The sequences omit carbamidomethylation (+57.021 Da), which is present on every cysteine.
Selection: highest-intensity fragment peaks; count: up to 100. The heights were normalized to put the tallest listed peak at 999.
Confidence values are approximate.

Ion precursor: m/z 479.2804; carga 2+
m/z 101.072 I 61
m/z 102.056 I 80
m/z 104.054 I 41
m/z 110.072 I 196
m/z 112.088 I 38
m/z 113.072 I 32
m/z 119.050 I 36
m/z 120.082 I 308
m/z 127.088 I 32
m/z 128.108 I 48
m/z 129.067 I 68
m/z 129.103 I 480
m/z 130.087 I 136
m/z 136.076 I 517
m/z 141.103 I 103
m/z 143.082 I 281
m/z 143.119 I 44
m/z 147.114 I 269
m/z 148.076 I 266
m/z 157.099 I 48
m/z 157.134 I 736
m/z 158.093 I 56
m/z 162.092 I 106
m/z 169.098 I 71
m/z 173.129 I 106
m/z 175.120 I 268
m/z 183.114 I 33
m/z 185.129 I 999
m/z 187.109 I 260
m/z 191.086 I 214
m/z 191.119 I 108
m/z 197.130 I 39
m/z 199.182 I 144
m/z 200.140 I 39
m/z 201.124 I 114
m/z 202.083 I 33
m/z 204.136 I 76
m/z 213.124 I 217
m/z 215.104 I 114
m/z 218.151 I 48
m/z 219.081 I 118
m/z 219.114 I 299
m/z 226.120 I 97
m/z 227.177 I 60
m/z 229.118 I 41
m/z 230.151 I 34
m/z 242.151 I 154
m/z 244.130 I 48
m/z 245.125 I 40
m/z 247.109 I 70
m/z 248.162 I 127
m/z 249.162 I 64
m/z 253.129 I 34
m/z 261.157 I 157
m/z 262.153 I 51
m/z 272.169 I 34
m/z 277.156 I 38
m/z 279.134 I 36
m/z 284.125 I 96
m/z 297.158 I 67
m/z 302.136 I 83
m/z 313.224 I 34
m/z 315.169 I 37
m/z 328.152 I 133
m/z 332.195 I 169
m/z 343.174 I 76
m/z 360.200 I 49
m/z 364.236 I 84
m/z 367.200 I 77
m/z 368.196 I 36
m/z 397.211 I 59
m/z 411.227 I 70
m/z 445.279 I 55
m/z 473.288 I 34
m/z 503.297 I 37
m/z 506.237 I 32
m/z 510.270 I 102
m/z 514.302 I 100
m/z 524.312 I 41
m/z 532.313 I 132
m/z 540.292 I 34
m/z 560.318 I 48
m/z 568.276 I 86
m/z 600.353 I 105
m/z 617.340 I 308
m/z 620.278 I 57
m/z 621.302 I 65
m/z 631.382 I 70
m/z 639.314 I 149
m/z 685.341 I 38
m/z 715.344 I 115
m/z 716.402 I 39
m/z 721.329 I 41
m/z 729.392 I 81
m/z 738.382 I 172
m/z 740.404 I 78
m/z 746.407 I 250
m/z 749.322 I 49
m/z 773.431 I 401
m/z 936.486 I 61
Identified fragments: Imm-R-NH3 at 112.088; a2 at 157.134; y1-NH3 at 158.093; y1 at 175.120; b2 at 185.129; int. VGS-H2O at 226.120; b3 at 242.151; int. VGS at 244.130; y3-NH3 at 343.174; y3 at 360.200; y4 at 473.288; y5 at 560.318; y6 at 617.340; y7 at 716.402; y8 at 773.431
Top hit: AIGVGSIANR, probability 99%
Theoretical neutral mass: 956.5403 Da
Precursor mass error: +6.2 ppm
Explained intensity: 27%
Backbone bonds with an ion: 7 of 9
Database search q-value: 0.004
Protein's organism: Candida albicans

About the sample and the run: The analysed material came from Candida albicans. The sample: material: isolated mitochondria; extract: FASP trypsin digest. Cleaved with trypsin. Mass spectrometer LTQ Orbitrap Elite, fragmentation HCD.